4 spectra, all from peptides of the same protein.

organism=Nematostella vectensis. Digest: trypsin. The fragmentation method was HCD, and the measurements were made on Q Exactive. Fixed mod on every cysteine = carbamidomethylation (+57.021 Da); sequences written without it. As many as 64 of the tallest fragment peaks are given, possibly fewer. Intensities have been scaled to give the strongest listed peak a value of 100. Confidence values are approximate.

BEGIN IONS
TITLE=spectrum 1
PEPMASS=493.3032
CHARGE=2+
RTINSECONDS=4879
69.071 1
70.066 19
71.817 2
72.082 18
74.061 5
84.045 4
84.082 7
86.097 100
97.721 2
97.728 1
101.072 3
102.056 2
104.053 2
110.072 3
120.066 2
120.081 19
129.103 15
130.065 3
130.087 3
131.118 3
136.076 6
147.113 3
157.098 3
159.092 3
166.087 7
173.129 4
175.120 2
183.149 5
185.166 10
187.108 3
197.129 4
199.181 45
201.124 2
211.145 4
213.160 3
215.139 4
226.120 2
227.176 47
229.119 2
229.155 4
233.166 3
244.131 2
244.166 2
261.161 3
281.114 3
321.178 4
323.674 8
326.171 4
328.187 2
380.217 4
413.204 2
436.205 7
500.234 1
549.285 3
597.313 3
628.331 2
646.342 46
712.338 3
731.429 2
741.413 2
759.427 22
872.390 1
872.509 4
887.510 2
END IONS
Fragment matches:
- y1, 147.113
- y3, 321.178
- y4, 436.205
- y5, 549.285
- y6, 646.342
- y6^2+, 323.674
- y7, 759.427
- y7^2+, 380.217
- y8, 872.509
- b2, 227.176
- y1-H2O, 129.103
- y1-NH3, 130.087
- y6-H2O, 628.331
- y7-H2O, 741.413
- a2, 199.181
- internal LP-CO, 183.149
- internal ID-CO, 201.124
- internal LP, 211.145
- internal ID, 229.119
- internal PID, 326.171
- internal PIDS, 413.204
- internal PIDSS, 500.234
- imm P, 70.066
- imm K-NH3, 84.082
- imm L/I, 86.097
Plausible peptides:
1) ILLPIDSSK, secure, 99%

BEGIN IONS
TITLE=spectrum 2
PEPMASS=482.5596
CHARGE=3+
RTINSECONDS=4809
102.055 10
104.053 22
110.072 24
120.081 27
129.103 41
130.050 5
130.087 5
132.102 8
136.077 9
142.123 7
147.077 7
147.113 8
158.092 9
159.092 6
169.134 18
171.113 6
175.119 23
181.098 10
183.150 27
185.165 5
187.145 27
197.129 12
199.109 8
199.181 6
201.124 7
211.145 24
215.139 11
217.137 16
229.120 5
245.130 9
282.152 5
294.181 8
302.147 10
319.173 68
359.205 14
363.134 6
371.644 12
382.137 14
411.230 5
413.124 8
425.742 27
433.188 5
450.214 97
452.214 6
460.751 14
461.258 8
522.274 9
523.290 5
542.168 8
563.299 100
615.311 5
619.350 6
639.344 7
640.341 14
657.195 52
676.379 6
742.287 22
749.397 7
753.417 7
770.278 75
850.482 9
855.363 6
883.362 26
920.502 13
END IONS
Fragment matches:
- y1, 175.119
- y3, 319.173
- y4, 450.214
- y5, 563.299
- y5^2+, 282.152
- y6, 676.379
- b3, 382.137
- b4, 542.168
- b5, 657.195
- b6, 770.278
- b7, 883.362
- y1-NH3, 158.092
- y3-NH3, 302.147
- y4-NH3, 433.188
- a6, 742.287
- internal DL-CO, 201.124
- internal LM-CO, 217.137
- internal DL, 229.120
- internal LM, 245.130
- internal HCD, 413.124
- imm E, 102.055
- imm M, 104.053
- imm H, 110.072
Plausible peptides:
1) DEHCDLILMGSR, secure, 99%

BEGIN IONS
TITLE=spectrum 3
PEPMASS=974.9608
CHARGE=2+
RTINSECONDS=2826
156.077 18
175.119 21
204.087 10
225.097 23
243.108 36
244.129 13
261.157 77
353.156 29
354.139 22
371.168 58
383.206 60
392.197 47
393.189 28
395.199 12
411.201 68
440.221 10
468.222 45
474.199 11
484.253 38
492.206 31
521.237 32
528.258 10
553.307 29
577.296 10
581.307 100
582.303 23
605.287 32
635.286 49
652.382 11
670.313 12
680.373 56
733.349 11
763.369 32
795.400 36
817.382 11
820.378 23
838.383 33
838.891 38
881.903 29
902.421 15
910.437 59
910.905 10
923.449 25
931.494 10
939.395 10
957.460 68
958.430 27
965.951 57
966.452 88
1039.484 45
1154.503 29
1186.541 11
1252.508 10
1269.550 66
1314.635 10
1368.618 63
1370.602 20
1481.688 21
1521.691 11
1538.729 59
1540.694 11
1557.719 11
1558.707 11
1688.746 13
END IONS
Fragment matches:
- y2, 261.157
- y3, 392.197
- y4, 521.237
- y5, 635.286
- y6, 763.369
- y9, 1154.503
- y10, 1269.550
- y11, 1368.618
- y12, 1481.688
- y13, 1538.729
- y14^2+, 838.383
- y15^2+, 881.903
- b4, 411.201
- b5, 468.222
- b6, 581.307
- b7, 680.373
- b8, 795.400
- b9, 910.437
- b10, 1039.484
- b11, 1186.541
- b12, 1314.635
- b14, 1557.719
- b15, 1688.746
- y2-NH3, 244.129
- y10-NH3, 1252.508
- y13-NH3, 1521.691
- b4-H2O, 393.189
- b14-NH3, 1540.694
- a4, 383.206
- a6, 553.307
- a7, 652.382
- p-H2O^2+, 965.951
- p-NH3^2+, 966.452
- internal SH, 225.097
- y14^2+ M+1, 838.891
Plausible peptides:
1) VSSHGLVDDEFKNEMNK, secure, 99%

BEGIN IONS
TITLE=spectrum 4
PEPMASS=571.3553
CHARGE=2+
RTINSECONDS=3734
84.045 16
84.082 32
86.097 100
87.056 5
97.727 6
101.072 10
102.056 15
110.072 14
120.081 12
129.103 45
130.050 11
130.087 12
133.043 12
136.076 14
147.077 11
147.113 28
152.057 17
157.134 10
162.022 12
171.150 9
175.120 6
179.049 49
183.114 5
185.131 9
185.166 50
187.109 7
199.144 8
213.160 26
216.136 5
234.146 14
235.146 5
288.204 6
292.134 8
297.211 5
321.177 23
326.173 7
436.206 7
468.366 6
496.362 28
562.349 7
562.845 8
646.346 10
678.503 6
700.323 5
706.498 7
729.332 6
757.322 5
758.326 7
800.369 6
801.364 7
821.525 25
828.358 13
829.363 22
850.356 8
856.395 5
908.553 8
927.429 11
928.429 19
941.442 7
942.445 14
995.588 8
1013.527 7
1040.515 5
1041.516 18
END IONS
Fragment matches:
- y1, 147.113
- y2, 234.146
- y3, 321.177
- y4, 436.206
- y6, 646.346
- b4, 496.362
- b5^2+, 297.211
- b6, 706.498
- b7, 821.525
- b8, 908.553
- b9, 995.588
- y1-H2O, 129.103
- y1-NH3, 130.087
- y2-H2O, 216.136
- b5-H2O^2+, 288.204
- a4, 468.366
- a6, 678.503
- p-H2O^2+, 562.349
- internal PID, 326.173
- imm K-NH3, 84.082
- imm L/I, 86.097
Plausible peptides:
1) RILLPIDSSK, secure, 99%

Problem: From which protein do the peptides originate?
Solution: UspA domain-containing protein (NEMVEDRAFT_v1g236573, A7RRQ2).

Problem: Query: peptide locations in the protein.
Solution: RILLPIDSSK (11-20), ILLPIDSSK (12-20), VSSHGLVDDEFKNEMNK (55-71), DEHCDLILMGSR (113-124).

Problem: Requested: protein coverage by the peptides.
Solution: Covered residues: 39/155 (25%).